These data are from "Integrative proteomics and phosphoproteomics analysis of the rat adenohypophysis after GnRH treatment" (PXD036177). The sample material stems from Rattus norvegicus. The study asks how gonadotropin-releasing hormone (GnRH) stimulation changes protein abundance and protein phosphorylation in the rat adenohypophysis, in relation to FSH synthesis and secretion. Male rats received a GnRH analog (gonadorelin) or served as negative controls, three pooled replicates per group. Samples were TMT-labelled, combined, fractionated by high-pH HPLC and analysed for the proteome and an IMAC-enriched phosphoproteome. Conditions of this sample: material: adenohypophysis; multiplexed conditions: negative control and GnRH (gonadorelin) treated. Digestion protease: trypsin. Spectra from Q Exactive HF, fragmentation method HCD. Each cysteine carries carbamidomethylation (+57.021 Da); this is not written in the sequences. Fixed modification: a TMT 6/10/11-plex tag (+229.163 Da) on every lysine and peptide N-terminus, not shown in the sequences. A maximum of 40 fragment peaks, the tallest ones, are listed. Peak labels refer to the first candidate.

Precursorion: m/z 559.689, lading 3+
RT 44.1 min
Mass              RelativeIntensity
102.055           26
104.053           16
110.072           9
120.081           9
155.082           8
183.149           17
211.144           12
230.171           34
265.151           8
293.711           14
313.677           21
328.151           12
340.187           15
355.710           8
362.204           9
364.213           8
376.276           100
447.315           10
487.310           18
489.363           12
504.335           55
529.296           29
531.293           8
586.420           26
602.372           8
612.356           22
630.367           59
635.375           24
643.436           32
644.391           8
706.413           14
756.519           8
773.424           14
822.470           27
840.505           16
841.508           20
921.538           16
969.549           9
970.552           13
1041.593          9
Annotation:
376.28 → y1 +K
489.36 → y2 +I
586.42 → y3 +P
293.71 → y3 2+
643.44 → y4 +G
756.52 → y5 +L
529.30 → b3 +NQG
822.47 → b6 +PPV
921.54 → b7 +V
230.17 → tag ion
Putative IDs:
1) NQGPPVVLGPIK, 0.99
Modifications: only the fixed ones
Calculated monoisotopic mass: 1676.0391 Da
Matched intensity: 38%
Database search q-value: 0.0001
Protein match: Microtubule-associated protein 6 (Map6, Q63560)
Location: 875-886
Species: Rattus norvegicus
Observed mass: 1676.045 Da
Residues the ladder does not order: N1-G3, P4-V6